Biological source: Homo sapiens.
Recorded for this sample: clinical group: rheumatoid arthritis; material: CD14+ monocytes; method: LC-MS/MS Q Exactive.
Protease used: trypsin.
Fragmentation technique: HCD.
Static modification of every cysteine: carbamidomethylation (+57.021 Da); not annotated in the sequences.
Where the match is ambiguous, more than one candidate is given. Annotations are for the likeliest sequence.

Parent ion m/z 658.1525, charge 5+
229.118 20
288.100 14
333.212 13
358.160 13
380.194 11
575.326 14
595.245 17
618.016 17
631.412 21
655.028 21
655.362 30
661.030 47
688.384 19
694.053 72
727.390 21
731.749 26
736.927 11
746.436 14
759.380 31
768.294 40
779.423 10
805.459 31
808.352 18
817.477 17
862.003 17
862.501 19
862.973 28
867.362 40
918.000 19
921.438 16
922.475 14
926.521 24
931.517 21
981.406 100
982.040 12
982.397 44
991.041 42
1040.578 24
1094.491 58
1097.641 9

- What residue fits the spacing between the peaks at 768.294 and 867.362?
  The gap amounts to 99.068; the matching residue is valine (V) at residue mass 99.068.

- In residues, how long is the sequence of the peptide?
  Number of residues: 29.

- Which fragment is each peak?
  y3: 333.212
y6: 631.412
y7: 746.436
y8: 817.477
y9: 931.517
y14^2: 736.927
y15^2: 805.459
y16^2: 862.003
y17^2: 926.521
y17^3: 618.016
y18^2: 991.041
y18^3: 661.030
y19^2: 1040.578
y19^3: 694.053
y20^3: 731.749
b2: 288.100
b6: 768.294
b7: 867.362
b8: 981.406
b9: 1094.491
y17-17^2: 918.000
y18-18^2: 982.040
int(EV): 229.118
int(VEE): 358.160
int(EIH): 380.194
y16^2 iso1: 862.501

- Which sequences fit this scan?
  1. [Acetyl]-MNVDHEVNLLVEEIHRLGSKNADGKLSVK (confidence 99%)

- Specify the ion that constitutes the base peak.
  At m/z 981.406: b8, corresponding to the first 8 residues (MNVDHEVN), charge 1+.